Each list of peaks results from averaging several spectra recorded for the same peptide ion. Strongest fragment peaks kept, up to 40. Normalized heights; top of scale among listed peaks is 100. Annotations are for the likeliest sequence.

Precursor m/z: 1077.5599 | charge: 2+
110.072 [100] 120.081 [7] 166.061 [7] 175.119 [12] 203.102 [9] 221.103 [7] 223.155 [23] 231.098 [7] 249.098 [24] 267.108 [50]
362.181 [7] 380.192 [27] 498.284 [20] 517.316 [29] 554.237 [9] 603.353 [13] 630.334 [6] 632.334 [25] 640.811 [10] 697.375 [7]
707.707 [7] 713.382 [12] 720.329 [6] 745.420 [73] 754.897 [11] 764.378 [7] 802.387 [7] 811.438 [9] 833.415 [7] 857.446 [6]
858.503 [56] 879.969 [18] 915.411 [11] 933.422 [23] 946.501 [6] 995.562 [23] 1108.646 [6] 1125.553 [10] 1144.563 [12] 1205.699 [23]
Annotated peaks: 175.119 y1 +R, 632.334 y6, 745.420 y7 +I, 858.503 y8 +I, 995.562 y9 +H, 498.284 y9^2, 1108.646 y10 +L, 1205.699 y11 +P, 603.353 y11^2, 267.108 b2 +EH, 380.192 b3 +I, 630.334 b5 +HI, 802.387 b7 +DG, 249.098 b2-H2O, 362.181 b3-H2O, 110.072 H immonium
Assignment: EHIHIDGM(+15.99)PLHIIDTAGLR, probability 0.95
Modified residues: oxidation on M8
Theoretical neutral mass: 2153.1052 Da
Intensity explained: 64%
Backbone bonds with an ion: 11 of 18
From protein: tRNA modification GTPase MnmE (mnmE, P25522)
Protein positions: 257-275
Protein's organism: Escherichia coli

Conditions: Source species: Escherichia coli. The fragmentation method was HCD.